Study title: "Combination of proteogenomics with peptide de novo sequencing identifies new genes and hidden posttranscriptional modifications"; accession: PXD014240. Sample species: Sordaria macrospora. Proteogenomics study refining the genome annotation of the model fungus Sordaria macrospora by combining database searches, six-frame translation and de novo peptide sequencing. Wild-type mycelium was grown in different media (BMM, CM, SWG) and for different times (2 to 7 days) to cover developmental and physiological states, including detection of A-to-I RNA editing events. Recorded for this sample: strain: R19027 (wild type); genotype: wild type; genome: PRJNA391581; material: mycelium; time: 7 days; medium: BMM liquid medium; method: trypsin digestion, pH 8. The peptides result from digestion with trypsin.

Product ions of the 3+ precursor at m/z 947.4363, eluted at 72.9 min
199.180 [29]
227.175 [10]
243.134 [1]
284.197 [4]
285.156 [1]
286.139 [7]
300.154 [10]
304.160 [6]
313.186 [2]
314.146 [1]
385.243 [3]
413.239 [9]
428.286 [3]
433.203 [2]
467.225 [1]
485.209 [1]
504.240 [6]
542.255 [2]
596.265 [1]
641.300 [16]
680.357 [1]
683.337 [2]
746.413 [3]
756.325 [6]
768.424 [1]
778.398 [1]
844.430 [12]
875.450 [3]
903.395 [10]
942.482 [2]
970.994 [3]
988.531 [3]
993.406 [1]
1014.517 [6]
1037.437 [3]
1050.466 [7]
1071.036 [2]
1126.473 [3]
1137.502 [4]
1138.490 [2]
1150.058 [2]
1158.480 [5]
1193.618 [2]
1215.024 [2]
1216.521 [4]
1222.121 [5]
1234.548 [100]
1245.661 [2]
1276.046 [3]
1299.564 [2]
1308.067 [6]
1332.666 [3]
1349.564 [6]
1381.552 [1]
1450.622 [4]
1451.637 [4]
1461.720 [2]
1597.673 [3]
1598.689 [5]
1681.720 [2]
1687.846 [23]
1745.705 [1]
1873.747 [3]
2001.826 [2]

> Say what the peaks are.
y2 +ER 304.160
y3 +E 433.203
y4 +A 504.240
y5 +H 641.300
y6 +D 756.325
y7 +F 903.395
y8 +F 1050.466
y9 +S 1137.502
y10 +P 1234.548
y11 +D 1349.564
y12 +T 1450.622
y16 2001.826
b2 +LI 227.175
b3 +G 284.197
b4 +E 413.239
b8 768.424
b7-NH3 680.357
a2 199.180
a4 385.243
internal EL 243.134
internal LGN 285.156
internal IGE 300.154
internal GNAA 314.146
y12 M+1 1451.637

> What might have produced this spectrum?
{"LIGELGNAAQEM[Oxidation]FTDPSFFDHAEER": "99%"}

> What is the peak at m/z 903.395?
m/z: 903.395 | Ion: y7 | Description: the last 7 residues (FDHAEER), charge 1+

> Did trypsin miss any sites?
None.

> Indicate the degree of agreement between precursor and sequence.
Theory gives m/z 947.4326; the error is then +3.9 ppm.

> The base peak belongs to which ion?
The ion observed at m/z 1234.548 is y10. It represents the last 10 residues (PSFFDHAEER), charge 1+.